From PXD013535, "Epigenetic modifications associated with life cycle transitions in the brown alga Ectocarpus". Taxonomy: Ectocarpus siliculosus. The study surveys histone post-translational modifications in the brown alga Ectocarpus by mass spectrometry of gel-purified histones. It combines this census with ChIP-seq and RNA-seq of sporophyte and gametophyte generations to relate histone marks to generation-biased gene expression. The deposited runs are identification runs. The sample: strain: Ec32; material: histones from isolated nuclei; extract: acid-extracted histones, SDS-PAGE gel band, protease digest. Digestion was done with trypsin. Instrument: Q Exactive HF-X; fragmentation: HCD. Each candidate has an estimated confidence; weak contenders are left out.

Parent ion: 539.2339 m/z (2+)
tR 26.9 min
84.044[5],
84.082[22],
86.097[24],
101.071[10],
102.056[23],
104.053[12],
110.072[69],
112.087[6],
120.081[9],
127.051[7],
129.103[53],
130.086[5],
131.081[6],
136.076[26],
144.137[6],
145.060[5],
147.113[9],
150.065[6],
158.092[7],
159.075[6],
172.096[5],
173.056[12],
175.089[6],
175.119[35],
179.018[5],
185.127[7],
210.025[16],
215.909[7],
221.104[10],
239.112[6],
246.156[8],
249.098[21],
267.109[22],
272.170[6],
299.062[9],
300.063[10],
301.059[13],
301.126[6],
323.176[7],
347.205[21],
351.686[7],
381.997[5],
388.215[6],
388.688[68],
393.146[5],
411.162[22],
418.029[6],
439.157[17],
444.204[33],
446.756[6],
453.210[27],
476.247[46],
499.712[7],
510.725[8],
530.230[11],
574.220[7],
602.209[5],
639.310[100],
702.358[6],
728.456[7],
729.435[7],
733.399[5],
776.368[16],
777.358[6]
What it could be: {"GDEHYETAR": "99%"}
Calculated monoisotopic mass: 1076.4523 Da; Cleavages seen: 8 of 8; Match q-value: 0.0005; Termini: one end was not made by the enzyme; Order not fixed by the main ion series: none
Fragment matches:
imm(E-H2O)	84.044
imm(E)	102.056
imm(H)	110.072
imm(R-NH3)	112.087
imm(Y)	136.076
a2+	145.060
y1-NH3+	158.092
b2+	173.056
y1+	175.119
y2+	246.156
internal EH-H2O	249.098
internal EH	267.109
y3+	347.205
y6++	388.688
a4+	411.162
b4+	439.157
y7-H2O++	444.204
y7++	453.210
y4+	476.247
y8++	510.725
p-H2O++	530.230
y5+	639.310
y6+	776.368